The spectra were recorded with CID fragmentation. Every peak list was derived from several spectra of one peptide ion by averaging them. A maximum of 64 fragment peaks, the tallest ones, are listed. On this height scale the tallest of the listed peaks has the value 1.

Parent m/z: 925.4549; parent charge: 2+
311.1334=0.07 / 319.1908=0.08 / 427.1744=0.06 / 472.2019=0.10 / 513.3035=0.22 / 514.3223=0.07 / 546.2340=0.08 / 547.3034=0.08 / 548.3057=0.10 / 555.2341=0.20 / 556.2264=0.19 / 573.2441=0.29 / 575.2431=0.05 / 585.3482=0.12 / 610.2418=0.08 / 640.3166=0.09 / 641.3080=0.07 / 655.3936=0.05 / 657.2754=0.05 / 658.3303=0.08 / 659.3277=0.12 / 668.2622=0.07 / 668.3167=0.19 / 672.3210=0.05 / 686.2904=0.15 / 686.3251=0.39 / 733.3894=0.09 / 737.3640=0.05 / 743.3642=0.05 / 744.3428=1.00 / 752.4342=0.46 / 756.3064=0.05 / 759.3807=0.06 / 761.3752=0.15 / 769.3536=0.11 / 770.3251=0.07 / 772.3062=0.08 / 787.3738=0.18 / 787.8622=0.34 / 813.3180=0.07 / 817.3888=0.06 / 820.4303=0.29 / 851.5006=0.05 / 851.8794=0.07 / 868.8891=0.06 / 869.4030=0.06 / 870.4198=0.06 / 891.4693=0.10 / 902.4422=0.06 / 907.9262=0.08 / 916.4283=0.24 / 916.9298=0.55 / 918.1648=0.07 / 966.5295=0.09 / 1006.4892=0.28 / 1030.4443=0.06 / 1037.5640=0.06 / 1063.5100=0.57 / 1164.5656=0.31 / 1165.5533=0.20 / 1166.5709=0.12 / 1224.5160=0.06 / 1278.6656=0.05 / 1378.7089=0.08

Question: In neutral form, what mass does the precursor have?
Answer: Neutral mass: 1848.895 Da; formula: (m/z − 1.00728) × 2.

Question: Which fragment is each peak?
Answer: 319.1908 (y(3)); 472.2019 (b(4)); 547.3034 (y(5)); 555.2341 (b(5)-H2O); 556.2264 (b(5)-NH3); 573.2441 (b(5)); 658.3303 (a(6)); 668.3167 (b(6)-H2O); 686.3251 (b(6)); 733.3894 (y(7)); 759.3807 (a(7)); 769.3536 (b(7)-H2O); 787.3738 (b(7)); 820.4303 (y(8)); 868.8891 (y(17)(2+)); 869.4030 (y(17)(2+)+i); 891.4693 (y(9)); 916.4283 (prec-H2O(2+)); 916.9298 (prec-NH3(2+)); 1006.4892 (y(10)); 1030.4443 (b(10)); 1063.5100 (y(11)); 1164.5656 (y(12)); 1165.5533 (y(12)+i); 1166.5709 (y(12)+2i); 1378.7089 (y(14))

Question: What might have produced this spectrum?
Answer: IQDDTLTGN[Deamidated]ASSVDIATK
Certainty: confident

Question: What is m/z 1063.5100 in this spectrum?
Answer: m/z: 1063.5100 | Ion: y(11) | Description: the last 11 residues (GNASSVDIATK), charge 1+